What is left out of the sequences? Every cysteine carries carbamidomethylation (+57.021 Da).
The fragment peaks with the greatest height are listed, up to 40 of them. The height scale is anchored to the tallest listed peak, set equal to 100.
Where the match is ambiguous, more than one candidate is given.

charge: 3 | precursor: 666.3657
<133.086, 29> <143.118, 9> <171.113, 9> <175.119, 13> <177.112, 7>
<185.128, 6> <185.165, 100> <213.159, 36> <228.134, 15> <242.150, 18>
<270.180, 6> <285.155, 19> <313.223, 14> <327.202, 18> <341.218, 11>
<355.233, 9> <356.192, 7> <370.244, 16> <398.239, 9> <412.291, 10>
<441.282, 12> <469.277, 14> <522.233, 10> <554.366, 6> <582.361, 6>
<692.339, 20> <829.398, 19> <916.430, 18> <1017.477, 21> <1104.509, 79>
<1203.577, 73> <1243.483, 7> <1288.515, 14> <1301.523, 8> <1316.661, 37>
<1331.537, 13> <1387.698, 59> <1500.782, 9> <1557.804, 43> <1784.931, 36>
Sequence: VLGGIGIAIVSTSHGIMTDR
Confidence in the match: secure, 99%
PTMs: none
Elemental formula: C86H149N25O27S
Calculated mass: 1996.0775 Da
Precursor error: -1.1 ppm
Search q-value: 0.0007
Protein: Small ribosomal subunit protein uS8 (rpsH, P73307)
Position in protein: 98-117
Observed mass: 1996.075 Da
Assigned peaks:
185.165: a(2)
1104.509: y(10)
1203.577: y(11)
1387.698: y(13)
1557.804: y(15)
1316.661: y(12)
213.159: b(2)
1784.931: y(18)
1017.477: y(9)
692.339: y(6)
285.155: internal GGIG
829.398: y(7)
916.430: y(8)
242.150: internal GIA
327.202: b(4)
228.134: internal LGG
175.119: y(1)
341.218: internal LGGI
522.233: y(4)
355.233: internal IGIA
171.113: internal LG
1500.782: y(14)
143.118: internal LG-CO
185.128: internal IA
270.180: b(3)

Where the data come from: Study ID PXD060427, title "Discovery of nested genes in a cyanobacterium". Sample source (organism): Synechocystis sp. PCC 6803. Enzyme used for proteolysis: trypsin. Acquisition was done on Q Exactive HF. Multiply charged fragments may be listed at their singly charged m/z, since the data were charge-deconvoluted.